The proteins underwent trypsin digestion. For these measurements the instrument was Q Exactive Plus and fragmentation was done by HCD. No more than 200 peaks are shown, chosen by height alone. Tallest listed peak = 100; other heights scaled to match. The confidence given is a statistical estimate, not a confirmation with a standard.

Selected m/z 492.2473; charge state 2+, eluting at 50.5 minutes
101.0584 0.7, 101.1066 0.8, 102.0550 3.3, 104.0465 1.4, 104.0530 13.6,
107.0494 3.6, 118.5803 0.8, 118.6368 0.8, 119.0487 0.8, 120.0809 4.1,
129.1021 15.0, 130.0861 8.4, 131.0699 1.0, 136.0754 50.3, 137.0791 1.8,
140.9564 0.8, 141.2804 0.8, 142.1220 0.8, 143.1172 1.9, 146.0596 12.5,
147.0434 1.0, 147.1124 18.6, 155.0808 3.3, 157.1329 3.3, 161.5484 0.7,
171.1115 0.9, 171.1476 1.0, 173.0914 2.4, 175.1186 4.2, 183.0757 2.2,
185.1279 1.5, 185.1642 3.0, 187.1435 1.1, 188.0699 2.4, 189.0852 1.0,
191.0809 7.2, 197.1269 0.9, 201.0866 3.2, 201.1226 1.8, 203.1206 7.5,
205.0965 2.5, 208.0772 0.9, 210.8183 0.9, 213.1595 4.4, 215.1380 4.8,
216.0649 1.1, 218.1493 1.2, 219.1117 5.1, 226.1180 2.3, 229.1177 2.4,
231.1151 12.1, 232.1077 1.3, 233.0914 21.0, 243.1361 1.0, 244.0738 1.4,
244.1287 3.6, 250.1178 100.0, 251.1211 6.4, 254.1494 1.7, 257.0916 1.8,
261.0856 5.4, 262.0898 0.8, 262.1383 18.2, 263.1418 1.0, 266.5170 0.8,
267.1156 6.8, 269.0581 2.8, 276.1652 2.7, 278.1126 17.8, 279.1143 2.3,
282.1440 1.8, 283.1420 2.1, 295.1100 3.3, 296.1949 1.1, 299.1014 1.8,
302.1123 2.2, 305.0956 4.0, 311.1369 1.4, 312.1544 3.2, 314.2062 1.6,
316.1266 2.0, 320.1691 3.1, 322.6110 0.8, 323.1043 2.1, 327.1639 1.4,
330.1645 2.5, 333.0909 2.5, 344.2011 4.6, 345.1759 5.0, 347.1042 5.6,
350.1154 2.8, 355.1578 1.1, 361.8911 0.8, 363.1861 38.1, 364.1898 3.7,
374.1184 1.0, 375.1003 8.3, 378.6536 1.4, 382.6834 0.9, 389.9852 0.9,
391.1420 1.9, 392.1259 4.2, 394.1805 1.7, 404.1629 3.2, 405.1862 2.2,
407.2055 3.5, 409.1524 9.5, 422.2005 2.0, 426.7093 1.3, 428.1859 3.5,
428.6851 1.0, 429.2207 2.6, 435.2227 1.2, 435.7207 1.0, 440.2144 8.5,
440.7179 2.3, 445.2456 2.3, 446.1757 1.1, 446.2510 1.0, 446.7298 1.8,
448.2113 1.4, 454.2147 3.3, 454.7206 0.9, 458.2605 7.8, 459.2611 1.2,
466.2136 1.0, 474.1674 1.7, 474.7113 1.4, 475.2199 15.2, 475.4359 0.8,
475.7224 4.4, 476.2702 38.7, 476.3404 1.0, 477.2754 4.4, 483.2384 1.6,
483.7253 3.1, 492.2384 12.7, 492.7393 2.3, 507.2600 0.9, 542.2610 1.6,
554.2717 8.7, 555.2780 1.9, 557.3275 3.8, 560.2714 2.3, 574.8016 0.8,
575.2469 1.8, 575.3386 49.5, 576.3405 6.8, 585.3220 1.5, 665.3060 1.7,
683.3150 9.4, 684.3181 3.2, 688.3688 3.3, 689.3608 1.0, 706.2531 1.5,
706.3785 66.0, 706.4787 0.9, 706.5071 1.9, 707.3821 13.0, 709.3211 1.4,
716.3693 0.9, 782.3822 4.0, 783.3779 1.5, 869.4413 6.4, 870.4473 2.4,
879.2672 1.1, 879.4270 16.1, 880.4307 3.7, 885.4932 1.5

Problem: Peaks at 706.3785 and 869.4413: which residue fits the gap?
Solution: The interval measures 163.0628 and matches tyrosine (Y), residue mass 163.0633.

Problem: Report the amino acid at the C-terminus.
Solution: Lysine (K).

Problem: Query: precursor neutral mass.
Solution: It comes to 982.480 Da, via (m/z − 1.00728) × 2.

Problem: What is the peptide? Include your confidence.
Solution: NYMVLTDK (99%)

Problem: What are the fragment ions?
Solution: 101.1066 -> Imm-K, 104.0530 -> Imm-M, 129.1021 -> y(1)-H2O+, 130.0861 -> y(1)-NH3+, 136.0754 -> Imm-Y, 137.0791 -> Imm-Y M+1, 147.1124 -> y(1)+, 185.1642 -> int. VL-CO, 187.1435 -> int. LT-CO, 197.1269 -> int. LT-H2O, 203.1206 -> int. MV-CO, 213.1595 -> int. VL, 215.1380 -> int. LT, 231.1151 -> int. MV, 244.1287 -> y(2)-H2O+, 250.1178 -> a(2)+, 251.1211 -> a(2)+ M+1, 261.0856 -> b(2)-NH3+, 262.0898 -> b(2)-NH3+ M+1, 262.1383 -> y(2)+, 263.1418 -> y(2)+ M+1, 267.1156 -> int. YM-CO, 278.1126 -> b(2)+, 279.1143 -> b(2)+ M+1, 295.1100 -> int. YM, 296.1949 -> int. VLT-H2O, 312.1544 -> int. LTD-H2O, 314.2062 -> int. VLT, 330.1645 -> int. LTD, 344.2011 -> int. MVL, 345.1759 -> y(3)-H2O+, 363.1861 -> y(3)+, 364.1898 -> y(3)+ M+1, 391.1420 -> b(3)-H2O+, 392.1259 -> b(3)-NH3+, 394.1805 -> int. YMV, 409.1524 -> b(3)+, 426.7093 -> y(7)-NH3++, 435.2227 -> y(7)++, 435.7207 -> y(7)++ M+1, 445.2456 -> int. MVLT, 446.2510 -> int. MVLT M+1, 458.2605 -> y(4)-H2O+, 459.2611 -> y(4)-H2O+ M+1, 476.2702 -> y(4)+, 477.2754 -> y(4)+ M+1, 483.2384 -> p-H2O++, 507.2600 -> int. YMVL, 557.3275 -> y(5)-H2O+, 575.3386 -> y(5)+, 576.3405 -> y(5)+ M+1, 688.3688 -> y(6)-H2O+, 706.3785 -> y(6)+, 707.3821 -> y(6)+ M+1, 869.4413 -> y(7)+, 870.4473 -> y(7)+ M+1

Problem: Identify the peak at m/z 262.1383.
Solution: You are looking at y(2)+ at m/z 262.1383, which corresponds to the last 2 residues (DK), charge 1+.

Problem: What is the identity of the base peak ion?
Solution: m/z 250.1178: a(2)+, the first 2 residues (NY), charge 1+, minus CO.